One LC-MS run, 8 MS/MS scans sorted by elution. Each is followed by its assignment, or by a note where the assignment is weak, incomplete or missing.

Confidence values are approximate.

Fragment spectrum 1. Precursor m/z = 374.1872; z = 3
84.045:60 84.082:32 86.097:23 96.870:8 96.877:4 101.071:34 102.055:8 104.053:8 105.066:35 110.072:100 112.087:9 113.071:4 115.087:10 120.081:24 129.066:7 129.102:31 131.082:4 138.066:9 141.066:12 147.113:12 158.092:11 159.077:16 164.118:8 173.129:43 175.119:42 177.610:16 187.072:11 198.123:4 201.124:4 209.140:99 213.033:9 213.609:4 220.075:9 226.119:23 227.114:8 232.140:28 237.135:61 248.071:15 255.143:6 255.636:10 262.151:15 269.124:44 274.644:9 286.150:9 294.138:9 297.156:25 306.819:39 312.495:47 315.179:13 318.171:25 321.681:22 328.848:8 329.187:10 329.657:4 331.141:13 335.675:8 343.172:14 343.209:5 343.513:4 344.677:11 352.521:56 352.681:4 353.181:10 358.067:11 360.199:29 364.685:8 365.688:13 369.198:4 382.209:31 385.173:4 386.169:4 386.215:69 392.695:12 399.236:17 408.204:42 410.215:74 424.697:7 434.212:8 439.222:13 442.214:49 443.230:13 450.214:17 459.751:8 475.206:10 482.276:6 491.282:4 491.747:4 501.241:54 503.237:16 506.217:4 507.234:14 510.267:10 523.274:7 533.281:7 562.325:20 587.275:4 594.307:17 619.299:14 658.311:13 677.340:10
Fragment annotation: imm H at 110.072 | a2 at 209.140 | y8-CH4SO++ at 410.215 | y4-CH4SO at 386.215 | b2 at 237.135 | imm Q-NH3 at 84.045 | parent-CH4SO+++ at 352.521 | y8++ at 442.214 | y1 at 175.119 | imm Q at 101.071 | internal PQA at 297.156 | y6-CH4SO at 594.307 | y4 at 450.214 | y6 at 658.311 | y3-CH4SO at 315.179 | y1-NH3 at 158.092 | y5++ at 294.138 | imm R-NH3 at 112.087 | b6++ at 335.675 | imm M at 104.053 | y9-CH4SO++ at 459.751 | internal PQAH at 434.212 | y5-CH4SO at 523.274 | b5 at 533.281 | y5 at 587.275 | y9++ at 491.747 | y7-NH3++ at 385.173 | y6++ at 329.657
Shortlist:
#1 HVPQAHAGM[Oxidation]R as its M+1 isotope (0.95)
Modified residues: oxidation on M9

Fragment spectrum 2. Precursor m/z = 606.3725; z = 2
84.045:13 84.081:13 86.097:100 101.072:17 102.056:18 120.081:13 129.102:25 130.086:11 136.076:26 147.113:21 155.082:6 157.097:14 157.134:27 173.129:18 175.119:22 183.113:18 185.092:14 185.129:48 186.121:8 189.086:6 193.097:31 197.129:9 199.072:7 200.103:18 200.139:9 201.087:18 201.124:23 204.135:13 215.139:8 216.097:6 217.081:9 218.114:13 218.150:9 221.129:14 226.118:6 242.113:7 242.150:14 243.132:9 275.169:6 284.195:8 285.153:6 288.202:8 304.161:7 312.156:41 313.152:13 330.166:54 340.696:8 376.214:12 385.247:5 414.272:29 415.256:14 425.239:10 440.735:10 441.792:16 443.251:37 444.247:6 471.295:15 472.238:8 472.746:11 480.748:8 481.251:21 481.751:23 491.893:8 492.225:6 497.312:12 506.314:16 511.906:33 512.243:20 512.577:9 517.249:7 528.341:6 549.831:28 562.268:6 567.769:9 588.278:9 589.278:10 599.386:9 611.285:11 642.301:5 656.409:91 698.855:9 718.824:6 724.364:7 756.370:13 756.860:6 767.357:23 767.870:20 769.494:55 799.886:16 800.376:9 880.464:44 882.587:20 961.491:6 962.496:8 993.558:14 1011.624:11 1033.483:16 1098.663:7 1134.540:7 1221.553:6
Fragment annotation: imm L/I at 86.097 | y6 at 656.409 | y7 at 769.494 | b3 at 330.166 | b3-H2O at 312.156 | b4 at 443.251 | y4 at 414.272 | y10++ at 549.831 | y1-H2O at 129.102 | b2 at 201.124 | y1 at 147.113 | b2-H2O at 183.113 | a2 at 173.129 | imm E at 102.056 | y9++ at 506.314 | y8++ at 441.792 | a4 at 415.256 | imm E-H2O at 84.045 | imm K-NH3 at 84.081 | y9-H2O++ at 497.312 | y9 at 1011.624 | y1-NH3 at 130.086 | b4-H2O at 425.239 | y2-H2O at 200.139 | y5 at 599.386 | y2 at 218.150 | internal LLG at 284.195 | y10 at 1098.663 | y7++ at 385.247
Shortlist:
#1 LSELLGK[Carbamidomethyl]PVAK (0.70)

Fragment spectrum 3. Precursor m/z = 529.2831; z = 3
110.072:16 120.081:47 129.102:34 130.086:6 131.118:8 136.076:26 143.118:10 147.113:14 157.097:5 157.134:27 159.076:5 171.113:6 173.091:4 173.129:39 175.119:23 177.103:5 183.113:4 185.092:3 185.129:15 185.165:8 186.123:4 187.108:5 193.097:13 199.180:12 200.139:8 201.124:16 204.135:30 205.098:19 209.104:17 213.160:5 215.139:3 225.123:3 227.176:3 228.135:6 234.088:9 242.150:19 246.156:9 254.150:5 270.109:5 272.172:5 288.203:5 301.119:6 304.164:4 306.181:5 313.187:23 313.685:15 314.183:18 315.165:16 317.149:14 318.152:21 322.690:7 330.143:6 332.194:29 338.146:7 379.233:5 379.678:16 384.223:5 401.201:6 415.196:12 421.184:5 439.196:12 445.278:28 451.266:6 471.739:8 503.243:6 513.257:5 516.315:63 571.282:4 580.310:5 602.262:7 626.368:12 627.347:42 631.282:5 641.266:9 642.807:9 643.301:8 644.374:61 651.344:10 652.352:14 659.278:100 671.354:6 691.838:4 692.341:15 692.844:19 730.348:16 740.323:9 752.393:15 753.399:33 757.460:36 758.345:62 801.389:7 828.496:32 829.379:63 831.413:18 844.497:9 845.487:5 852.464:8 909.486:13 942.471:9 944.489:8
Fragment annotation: b6 at 659.278 | b8 at 829.379 | y5 at 516.315 | b7 at 758.345 | y6 at 644.374 | y6-NH3 at 627.347 | y7 at 757.460 | y1-H2O at 129.102 | y8 at 828.496 | y2 at 204.135 | y3 at 332.194 | y4 at 445.278 | internal AL-CO at 157.134 | imm Y at 136.076 | internal ALQ at 313.187 | internal LQ at 242.150 | y3-H2O at 314.183 | b2 at 209.104 | imm H at 110.072 | y3-NH3 at 315.165 | a7 at 730.348 | b7++ at 379.678 | internal AL at 185.129 | y1 at 147.113 | b8++ at 415.196 | b4 at 439.196 | internal VA-CO at 143.118 | b6-H2O at 641.266 | b9 at 942.471 | b9++ at 471.739 | b5 at 602.262 | b3 at 338.146 | y6++ at 322.690 | a8 at 801.389 | y1-NH3 at 130.086 | b6++ at 330.143 | internal GVA at 228.135 | internal VA at 171.113 | b4-H2O at 421.184 | y2-NH3 at 187.108 | a6 at 631.282 | internal ALQA at 384.223 | internal GV at 157.097 | y7++ at 379.233 | y2-H2O at 186.123 | b11++ at 571.282
Shortlist:
#1 HAETYGVALQALQGK (0.99)
Modified residues: none

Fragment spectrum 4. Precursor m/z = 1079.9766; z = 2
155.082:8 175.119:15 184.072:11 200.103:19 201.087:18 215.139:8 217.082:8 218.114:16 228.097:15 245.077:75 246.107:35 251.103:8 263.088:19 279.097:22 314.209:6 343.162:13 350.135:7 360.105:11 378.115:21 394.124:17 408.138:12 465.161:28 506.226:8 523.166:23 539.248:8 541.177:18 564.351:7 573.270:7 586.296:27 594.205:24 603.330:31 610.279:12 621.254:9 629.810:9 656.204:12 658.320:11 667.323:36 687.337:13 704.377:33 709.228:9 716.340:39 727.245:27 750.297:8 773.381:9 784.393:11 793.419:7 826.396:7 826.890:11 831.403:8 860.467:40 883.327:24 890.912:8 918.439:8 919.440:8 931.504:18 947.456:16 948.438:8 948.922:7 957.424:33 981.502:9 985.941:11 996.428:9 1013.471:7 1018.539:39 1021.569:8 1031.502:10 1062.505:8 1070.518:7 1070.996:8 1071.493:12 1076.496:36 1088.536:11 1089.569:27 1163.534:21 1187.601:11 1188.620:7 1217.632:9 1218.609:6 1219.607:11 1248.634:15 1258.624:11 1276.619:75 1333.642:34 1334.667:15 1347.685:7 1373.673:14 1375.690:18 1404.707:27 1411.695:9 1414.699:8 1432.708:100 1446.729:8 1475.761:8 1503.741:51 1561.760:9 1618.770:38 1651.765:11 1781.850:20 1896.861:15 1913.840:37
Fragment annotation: b13 at 1432.708 | b11 at 1276.619 | y2-H2O at 245.077 | b14 at 1503.741 | b15 at 1618.770 | y17 at 1913.840 | b9 at 1076.496 | b12++ at 667.323 | b2 at 246.107 | b12 at 1333.642 | y17++ at 957.424 | internal ADYD at 465.161 | y6 at 727.245 | b5 at 586.296 | a13 at 1404.707 | y8 at 883.327 | y4-H2O at 523.166 | internal DY at 279.097 | y3 at 378.115 | b10 at 1163.534 | b16 at 1781.850 | y2 at 263.088 | y4 at 541.177 | internal DYD at 394.124 | b8 at 947.456 | a2 at 218.114 | b2-H2O at 228.097 | b17 at 1896.861 | b3 at 343.162 | internal YDE at 408.138 | y5 at 656.204 | b12-H2O++ at 658.320 | y3-H2O at 360.105 | b7 at 784.393 | y9 at 996.428 | b11-H2O++ at 629.810 | y6-H2O at 709.228 | internal DY-CO at 251.103 | internal ES at 217.082 | b13-H2O at 1414.699 | b10-H2O++ at 573.270 | internal ADY at 350.135
Shortlist:
#1 [Carbamidomethyl]-STPSRPTYESLGVADYDED (0.60)

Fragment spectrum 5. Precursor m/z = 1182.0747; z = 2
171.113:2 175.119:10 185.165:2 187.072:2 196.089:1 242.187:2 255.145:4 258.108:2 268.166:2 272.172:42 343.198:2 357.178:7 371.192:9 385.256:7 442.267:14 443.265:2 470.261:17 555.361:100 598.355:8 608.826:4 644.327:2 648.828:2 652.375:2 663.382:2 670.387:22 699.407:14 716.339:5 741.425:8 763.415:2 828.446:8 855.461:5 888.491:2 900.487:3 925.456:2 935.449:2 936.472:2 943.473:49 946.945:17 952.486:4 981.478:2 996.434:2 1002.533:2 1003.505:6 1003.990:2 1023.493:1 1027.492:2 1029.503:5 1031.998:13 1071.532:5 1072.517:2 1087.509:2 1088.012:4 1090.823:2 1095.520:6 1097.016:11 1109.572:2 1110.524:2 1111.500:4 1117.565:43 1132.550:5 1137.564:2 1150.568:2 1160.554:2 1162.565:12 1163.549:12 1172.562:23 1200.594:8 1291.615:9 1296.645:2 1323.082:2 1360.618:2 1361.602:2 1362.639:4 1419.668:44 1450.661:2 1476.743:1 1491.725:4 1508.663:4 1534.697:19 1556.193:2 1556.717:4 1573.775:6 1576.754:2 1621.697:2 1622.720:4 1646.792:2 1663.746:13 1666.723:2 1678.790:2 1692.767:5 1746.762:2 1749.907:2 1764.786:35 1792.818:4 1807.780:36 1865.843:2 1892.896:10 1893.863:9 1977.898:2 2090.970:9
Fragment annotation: y5 at 555.361 | b9 at 943.473 | y13 at 1419.668 | y2 at 272.172 | b17 at 1807.780 | y16 at 1764.786 | parent-H2O++ at 1172.562 | y6 at 670.387 | y14 at 1534.697 | y17++ at 946.945 | b5 at 470.261 | b7 at 699.407 | a5 at 442.267 | y15 at 1663.746 | y19++ at 1031.998 | y10 at 1162.565 | y17 at 1892.896 | y1 at 175.119 | b20 at 2090.970 | y11 at 1291.615 | internal AEGL at 371.192 | y7 at 741.425 | b8 at 828.446 | b6 at 598.355 | b4 at 357.178 | y3 at 385.256 | y8 at 855.461 | b16 at 1692.767 | b11 at 1071.532 | y2-NH3 at 255.145 | y12 at 1362.639 | y20-NH3++ at 1088.012 | y20-H2O++ at 1087.509 | b2 at 171.113 | b19 at 1977.898 | internal LK at 242.187 | y16-H2O at 1746.762 | internal AEG at 258.108 | y9 at 1002.533 | b9-H2O at 925.456 | internal EG at 187.072 | y19-NH3++ at 1023.493
Shortlist:
#1 VAEGLKTEDGAEC[Carbamidomethyl]FNAN[Deamidated]GLIPR as its M+1 isotope (0.90)
Modified residues: carbamidomethylation on C13 and deamidation on N17

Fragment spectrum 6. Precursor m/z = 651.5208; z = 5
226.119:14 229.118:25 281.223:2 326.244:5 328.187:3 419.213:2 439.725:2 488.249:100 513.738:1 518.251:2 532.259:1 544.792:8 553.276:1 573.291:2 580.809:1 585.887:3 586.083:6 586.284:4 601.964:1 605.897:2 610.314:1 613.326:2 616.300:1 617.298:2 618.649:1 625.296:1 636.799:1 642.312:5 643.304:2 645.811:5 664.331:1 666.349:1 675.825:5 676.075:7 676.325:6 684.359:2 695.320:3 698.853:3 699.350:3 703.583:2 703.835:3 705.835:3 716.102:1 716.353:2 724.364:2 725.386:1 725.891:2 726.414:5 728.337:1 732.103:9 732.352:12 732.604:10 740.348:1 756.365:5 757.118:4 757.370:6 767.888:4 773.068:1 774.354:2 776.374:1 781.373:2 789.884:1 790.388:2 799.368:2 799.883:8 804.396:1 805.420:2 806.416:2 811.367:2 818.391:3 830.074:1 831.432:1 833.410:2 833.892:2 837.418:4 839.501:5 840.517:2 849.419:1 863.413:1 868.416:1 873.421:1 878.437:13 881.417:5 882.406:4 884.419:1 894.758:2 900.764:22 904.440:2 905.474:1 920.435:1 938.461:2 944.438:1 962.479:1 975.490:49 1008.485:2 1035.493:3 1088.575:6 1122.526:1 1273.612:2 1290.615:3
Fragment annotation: b2 at 229.118 | y24+++ at 900.764 | y26^5 isotope at 586.083 | y12++ at 645.811 | y7 at 881.417 | y26^5 2nd isotope at 586.284 | y9 at 1035.493 | y26^5 at 585.887 | y13-NH3++ at 705.835 | y5 at 695.320 | b3 at 328.187 | y12 at 1290.615 | y9++ at 518.251 | b16-H2O++ at 904.440 | y23+++ at 868.416 | y10 at 1122.526 | y4 at 532.259 | y6-H2O at 776.374 | y22+++ at 830.074 | y7-H2O at 863.413 | b8-H2O at 804.396 | y8-H2O at 920.435
Shortlist:
#1 VEVPQPDGSRFEEEILHPASPGSVYHM[Oxidation]TK as its M+1 isotope (0.85)
#2 VEVPQPDGSRFEEEILHPASPGSVYH[Oxidation]MTK as its M+1 isotope (0.05)
Modified residues: oxidation on M27

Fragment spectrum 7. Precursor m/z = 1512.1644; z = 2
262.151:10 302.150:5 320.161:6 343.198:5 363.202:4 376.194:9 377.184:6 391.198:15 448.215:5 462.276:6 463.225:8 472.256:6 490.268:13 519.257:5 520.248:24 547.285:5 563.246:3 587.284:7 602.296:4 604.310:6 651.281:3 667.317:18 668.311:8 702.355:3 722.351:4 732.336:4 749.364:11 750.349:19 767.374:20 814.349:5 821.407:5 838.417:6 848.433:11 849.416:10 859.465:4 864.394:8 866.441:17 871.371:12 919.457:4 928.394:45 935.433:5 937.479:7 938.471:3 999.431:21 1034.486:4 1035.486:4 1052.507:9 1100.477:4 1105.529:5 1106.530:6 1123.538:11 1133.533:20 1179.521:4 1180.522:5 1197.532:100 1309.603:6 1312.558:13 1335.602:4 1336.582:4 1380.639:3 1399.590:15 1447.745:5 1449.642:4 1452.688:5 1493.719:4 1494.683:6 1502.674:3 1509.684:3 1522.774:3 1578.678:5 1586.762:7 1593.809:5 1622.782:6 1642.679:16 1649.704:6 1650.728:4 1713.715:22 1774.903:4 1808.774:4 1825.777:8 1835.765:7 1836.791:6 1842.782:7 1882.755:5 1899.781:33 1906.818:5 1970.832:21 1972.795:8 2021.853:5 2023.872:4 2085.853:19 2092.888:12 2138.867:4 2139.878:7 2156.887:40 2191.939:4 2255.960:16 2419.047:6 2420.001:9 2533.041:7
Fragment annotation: y12 at 1197.532 | y9 at 928.394 | y22 at 2156.887 | y19 at 1899.781 | y5 at 520.248 | y17 at 1713.715 | y10 at 999.431 | y20 at 1970.832 | y12-CH4SO at 1133.533 | b7 at 767.374 | y21 at 2085.853 | b7-NH3 at 750.349 | y6 at 667.317 | b8 at 866.441 | y23 at 2255.960 | y16 at 1642.679 | b4 at 391.198 | y14 at 1399.590 | y13 at 1312.558 | b5 at 490.268 | y8 at 871.371 | y22-CH4SO at 2092.888 | b11 at 1123.538 | b7-H2O at 749.364 | b8-H2O at 848.433 | b8-NH3 at 849.416 | y2 at 262.151 | y3 at 376.194 | b10 at 1052.507 | y9-CH4SO at 864.394 | y4 at 463.225 | b18 at 1825.777 | y22-H2O isotope at 2139.878 | b9 at 937.479 | b6-NH3 at 587.284 | y25 at 2533.041 | b6 at 604.310 | internal VNY at 377.184 | b11-H2O isotope at 1106.530 | b13 at 1309.603 | b3 at 320.161 | b5-H2O at 472.256 | y21-CH4SO at 2021.853 | y12-H2O isotope at 1180.522 | y16-CH4SO at 1578.678 | b3-H2O at 302.150 | y19-NH3 at 1882.755 | y20-CH4SO at 1906.818 | y10-CH4SO at 935.433 | y7 at 814.349 | internal TAAV at 343.198 | b11-H2O at 1105.529 | y15-CH4SO at 1449.642 | b23-NH3 at 2191.939 | b10-NH3 at 1035.486 | y12-H2O at 1179.521 | b18-NH3 at 1808.774 | b10-H2O at 1034.486 | a4 at 363.202 | y11 at 1100.477 | b20 at 2023.872 | y14-CH4SO at 1335.602 | y22-H2O at 2138.867 | b15 at 1509.684 | b14 at 1380.639
Shortlist:
#1 FTAAVNYVADAGEAENSDPTAGGM[Oxidation]FGSNSR as its M+1 isotope (0.99)
Modified residues: oxidation on M24

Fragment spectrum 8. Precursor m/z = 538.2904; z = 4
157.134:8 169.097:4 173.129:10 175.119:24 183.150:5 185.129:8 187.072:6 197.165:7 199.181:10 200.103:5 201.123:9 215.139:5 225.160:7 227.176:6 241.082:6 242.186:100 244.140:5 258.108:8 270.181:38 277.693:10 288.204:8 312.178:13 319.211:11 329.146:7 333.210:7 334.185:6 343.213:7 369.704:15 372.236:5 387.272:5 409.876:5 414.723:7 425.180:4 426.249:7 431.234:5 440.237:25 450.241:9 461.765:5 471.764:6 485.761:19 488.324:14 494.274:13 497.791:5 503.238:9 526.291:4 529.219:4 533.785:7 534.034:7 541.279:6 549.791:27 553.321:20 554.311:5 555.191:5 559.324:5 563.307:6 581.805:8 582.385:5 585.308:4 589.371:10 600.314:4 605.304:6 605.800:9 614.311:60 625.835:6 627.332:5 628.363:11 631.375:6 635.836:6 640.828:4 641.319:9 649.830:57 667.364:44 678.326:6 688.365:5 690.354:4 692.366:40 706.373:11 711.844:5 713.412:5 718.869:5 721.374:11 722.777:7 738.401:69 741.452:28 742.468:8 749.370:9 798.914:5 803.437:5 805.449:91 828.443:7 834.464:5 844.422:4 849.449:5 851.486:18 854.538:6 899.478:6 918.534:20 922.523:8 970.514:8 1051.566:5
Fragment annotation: y6 at 738.401 | b11++ at 614.311 | b12++ at 649.830 | y5 at 667.364 | b10++ at 549.791 | y3 at 440.237 | y1 at 175.119 | y4 at 553.321 | b9++ at 485.761 | y7 at 851.486 | y6++ at 369.704 | y2 at 312.178 | y6-NH3 at 721.374 | b13++ at 706.373 | b12-NH3++ at 641.319 | b8++ at 450.241 | b11-NH3++ at 605.800 | internal QE at 258.108 | internal AI-CO at 157.134 | y8 at 922.523 | y10-NH3++ at 581.805 | b9 at 970.514 | internal AI at 185.129 | parent-NH3++++ at 533.785 | parent-NH3++++ isotope at 534.034 | internal AQE at 329.146 | b7++ at 414.723 | y7++ at 426.249 | b7 at 828.443 | y11++ at 625.835 | b11-H2O++ at 605.304 | b10-NH3++ at 541.279 | y5++ at 334.185 | internal DA at 187.072 | b8 at 899.478 | b11+++ at 409.876 | b6 at 713.412 | b3 at 372.236 | y13++ at 718.869 | y9 at 1051.566 | internal AQ at 200.103 | b15++ at 798.914 | y7-NH3 at 834.464 | y8++ at 461.765 | b2 at 244.140 | y9++ at 526.291 | b12-H2O++ at 640.828
Shortlist:
#1 SRKPLMDAAQEAIANLQHR as its M+1 isotope (0.99)
Modified residues: none

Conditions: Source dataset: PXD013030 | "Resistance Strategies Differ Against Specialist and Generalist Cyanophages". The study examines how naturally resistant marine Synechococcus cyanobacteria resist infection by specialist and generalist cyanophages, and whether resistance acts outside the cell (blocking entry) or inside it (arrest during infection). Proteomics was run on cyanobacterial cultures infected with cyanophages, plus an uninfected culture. The digest was prepared with trypsin. Spectra were recorded on Q Exactive using HCD fragmentation.